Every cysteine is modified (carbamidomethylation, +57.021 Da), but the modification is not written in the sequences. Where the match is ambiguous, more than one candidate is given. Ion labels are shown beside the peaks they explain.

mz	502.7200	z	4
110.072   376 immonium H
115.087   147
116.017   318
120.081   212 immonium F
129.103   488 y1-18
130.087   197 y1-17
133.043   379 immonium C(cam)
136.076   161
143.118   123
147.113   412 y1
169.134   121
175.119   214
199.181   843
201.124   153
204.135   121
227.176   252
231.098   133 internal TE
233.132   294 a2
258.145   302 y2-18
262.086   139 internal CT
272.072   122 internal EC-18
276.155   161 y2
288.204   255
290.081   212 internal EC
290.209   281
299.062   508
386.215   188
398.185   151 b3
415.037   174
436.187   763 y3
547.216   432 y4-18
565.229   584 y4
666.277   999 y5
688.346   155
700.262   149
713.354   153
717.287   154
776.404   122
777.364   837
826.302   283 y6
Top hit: M[Oxidation]LHTGERPFPCTECEK (0.90)
Mods: oxidation on M1 | Formula: C83H130N24O28S3 | Theoretical neutral mass: 2006.8649 Da | Cleavages seen: 7 of 15 | From protein: Zinc finger protein 746 (ZNF746, Q6NUN9) | Location: 530-545 | Observed mass: 2006.851 Da | Order not fixed by the main ion series: M1-H3, T4-P10

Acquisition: The biological material was derived from Homo sapiens. Protein digestion was performed with trypsin. The technique used to fragment the peptides was HCD.